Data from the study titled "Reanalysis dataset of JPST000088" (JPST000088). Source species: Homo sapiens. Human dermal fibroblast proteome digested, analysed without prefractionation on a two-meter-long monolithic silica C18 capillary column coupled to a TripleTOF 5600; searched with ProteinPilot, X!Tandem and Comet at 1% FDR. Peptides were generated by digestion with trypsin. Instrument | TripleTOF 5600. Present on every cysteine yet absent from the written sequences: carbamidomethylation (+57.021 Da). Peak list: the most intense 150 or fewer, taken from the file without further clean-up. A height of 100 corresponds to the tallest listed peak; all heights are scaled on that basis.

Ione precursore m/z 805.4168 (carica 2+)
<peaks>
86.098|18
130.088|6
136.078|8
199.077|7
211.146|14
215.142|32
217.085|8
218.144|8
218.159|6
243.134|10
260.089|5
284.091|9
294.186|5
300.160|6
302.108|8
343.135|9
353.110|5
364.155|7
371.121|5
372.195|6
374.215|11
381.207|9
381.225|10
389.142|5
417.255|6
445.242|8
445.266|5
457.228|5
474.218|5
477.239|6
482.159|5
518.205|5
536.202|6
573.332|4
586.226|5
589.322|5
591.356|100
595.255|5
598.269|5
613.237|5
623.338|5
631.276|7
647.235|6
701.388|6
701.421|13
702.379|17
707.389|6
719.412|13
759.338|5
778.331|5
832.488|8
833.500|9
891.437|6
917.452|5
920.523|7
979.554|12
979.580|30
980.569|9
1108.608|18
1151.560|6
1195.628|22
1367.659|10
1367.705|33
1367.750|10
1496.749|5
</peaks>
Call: LEGDSEFLQPLYAK
Match probability: 0.99
Modifications: none
Formula: C74H112N16O24
Error: +9.6 ppm
From protein: Delta-sarcoglycan (SGCD, Q92629)
Peaks accounted for:
* 86.098 = immonium L/I
* 130.088 = y1-NH3
* 136.078 = immonium Y
* 211.146 = internal-PL
* 215.142 = a2
* 217.085 = internal-SE
* 243.134 = b2
* 260.089 = internal-GDS
* 300.160 = b3
* 381.207 = y3
* 477.239 = internal-SEFL
* 589.322 = y10-H2O^2
* 591.356 = y5
* 613.237 = b6-H2O
* 702.379 = y6-NH3
* 719.412 = y6
* 778.331 = b7
* 832.488 = y7
* 979.554 = y8
* 1108.608 = y9
* 1195.628 = y10
* 1367.705 = y12
* 1496.749 = y13